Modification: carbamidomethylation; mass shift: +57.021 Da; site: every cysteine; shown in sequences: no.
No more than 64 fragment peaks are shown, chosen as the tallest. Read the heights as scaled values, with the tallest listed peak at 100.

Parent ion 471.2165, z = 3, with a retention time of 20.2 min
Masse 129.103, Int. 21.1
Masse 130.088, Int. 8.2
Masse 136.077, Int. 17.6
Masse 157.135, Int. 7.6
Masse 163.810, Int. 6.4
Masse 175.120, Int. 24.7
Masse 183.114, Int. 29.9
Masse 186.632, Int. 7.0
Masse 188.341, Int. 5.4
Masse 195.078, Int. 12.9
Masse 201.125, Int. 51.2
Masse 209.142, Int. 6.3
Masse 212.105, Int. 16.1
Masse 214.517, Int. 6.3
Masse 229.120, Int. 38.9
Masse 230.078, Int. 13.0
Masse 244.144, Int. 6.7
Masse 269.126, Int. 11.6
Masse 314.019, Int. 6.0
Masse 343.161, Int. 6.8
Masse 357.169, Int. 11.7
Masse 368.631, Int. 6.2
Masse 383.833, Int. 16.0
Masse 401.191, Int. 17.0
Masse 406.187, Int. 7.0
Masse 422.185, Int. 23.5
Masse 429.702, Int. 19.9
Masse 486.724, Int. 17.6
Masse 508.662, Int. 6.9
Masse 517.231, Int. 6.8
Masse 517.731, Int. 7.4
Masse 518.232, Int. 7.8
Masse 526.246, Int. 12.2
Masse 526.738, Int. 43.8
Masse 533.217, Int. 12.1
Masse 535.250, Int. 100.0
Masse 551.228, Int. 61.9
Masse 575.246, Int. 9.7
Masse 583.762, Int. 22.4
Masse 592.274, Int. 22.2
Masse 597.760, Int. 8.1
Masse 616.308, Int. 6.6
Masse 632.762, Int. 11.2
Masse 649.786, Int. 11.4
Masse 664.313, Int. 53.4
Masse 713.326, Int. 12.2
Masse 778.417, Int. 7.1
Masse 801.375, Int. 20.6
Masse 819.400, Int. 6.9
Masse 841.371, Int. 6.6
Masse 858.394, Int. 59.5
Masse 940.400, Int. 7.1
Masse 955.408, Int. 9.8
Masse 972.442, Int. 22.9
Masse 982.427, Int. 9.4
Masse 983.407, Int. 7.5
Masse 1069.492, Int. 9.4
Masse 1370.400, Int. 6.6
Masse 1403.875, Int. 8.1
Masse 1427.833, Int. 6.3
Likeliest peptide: LDNPNGHIESCR (99%)
Calculated monoisotopic mass: 1410.6310 Da
Precursor mass error: -2.4 ppm
Share of listed intensity explained: 71%
Bonds covered: 10 of 11
Source protein: Protein 4.1 homolog isoform X1 (LOC113494423, A0A7E5VJS5)
Location: 1686-1697
Taxon: Trichoplusia ni
Precursor neutral mass: 1410.628 Da
Residues whose order the peaks leave open: S10-C11
Peak identities: y1 = 175.12, a2 = 201.13, internal NP = 212.11, b2 = 229.12, internal DN = 230.08, internal PNG = 269.13, b3 = 343.16, y9+++ = 357.17, y6++ = 401.19, internal PNGH = 406.19, y3 = 422.19, y7++ = 429.70, y8++ = 486.72, y9-H2O++ = 526.25, y9-NH3++ = 526.74, y4-H2O = 533.22, y9++ = 535.25, y4 = 551.23, y10-NH3++ = 583.76, y10++ = 592.27, y11++ = 649.79, y5 = 664.31, y6 = 801.38, y7-NH3 = 841.37, y7 = 858.39, y8-NH3 = 955.41, y8 = 972.44, y9 = 1069.49

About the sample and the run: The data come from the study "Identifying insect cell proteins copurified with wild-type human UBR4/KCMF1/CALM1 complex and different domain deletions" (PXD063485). The biological material was derived from Trichoplusia ni. Conditions of this sample: strain: High Five cells; material: purified recombinant human UBR4/KCMF1/CALM1 complex with copurified insect proteins; extract: HisTrap affinity and size-exclusion purification. The peptides come from proteins digested with trypsin. Instrument: Orbitrap Exploris 480, HCD.